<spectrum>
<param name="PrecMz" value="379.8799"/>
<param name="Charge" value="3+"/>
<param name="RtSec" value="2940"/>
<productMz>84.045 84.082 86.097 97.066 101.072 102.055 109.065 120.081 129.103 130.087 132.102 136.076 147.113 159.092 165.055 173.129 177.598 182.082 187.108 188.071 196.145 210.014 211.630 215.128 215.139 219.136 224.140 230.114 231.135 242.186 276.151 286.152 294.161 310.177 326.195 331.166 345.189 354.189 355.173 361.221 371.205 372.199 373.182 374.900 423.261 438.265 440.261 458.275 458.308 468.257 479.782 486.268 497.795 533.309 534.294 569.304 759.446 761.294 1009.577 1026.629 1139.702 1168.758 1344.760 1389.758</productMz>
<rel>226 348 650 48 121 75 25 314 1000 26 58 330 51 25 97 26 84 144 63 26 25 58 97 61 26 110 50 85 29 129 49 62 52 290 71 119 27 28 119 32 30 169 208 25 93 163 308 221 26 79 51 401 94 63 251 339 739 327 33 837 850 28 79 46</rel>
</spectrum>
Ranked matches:
1. ERSITQIKY [0.99]
Modified residues: none
Formula: C50H84N14O16
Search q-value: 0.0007
Protein: Eukaryotic translation initiation factor 3 subunit I (EIF3I, Q13347)
Residues: 10-18
Species: Homo sapiens
Peak annotations: 84.045 = imm E-H2O; 84.082 = imm K-NH3; 86.097 = imm L/I; 101.072 = imm Q; 102.055 = a1; 136.076 = imm Y; 182.082 = y1; 286.152 = b2; 294.161 = b5 2+; 310.177 = y2; 345.189 = a3; 355.173 = b3-H2O; 373.182 = b3; 423.261 = y3; 458.275 = a4; 468.257 = b4-H2O; 486.268 = b4; 533.309 = y4-H2O; 534.294 = y4-NH3; 569.304 = b5-H2O

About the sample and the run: The sample originates from Homo sapiens. Tumor homogenized in CHAPS lysis buffer; MHC class I peptides immunoprecipitated with W6/32 antibody beads, dried; nano-LC C18 56-min gradient on Q Exactive HF, data-dependent top-20 MS/MS. A protease was not used on the sample before the peptides were measured. The data come from Q Exactive HF.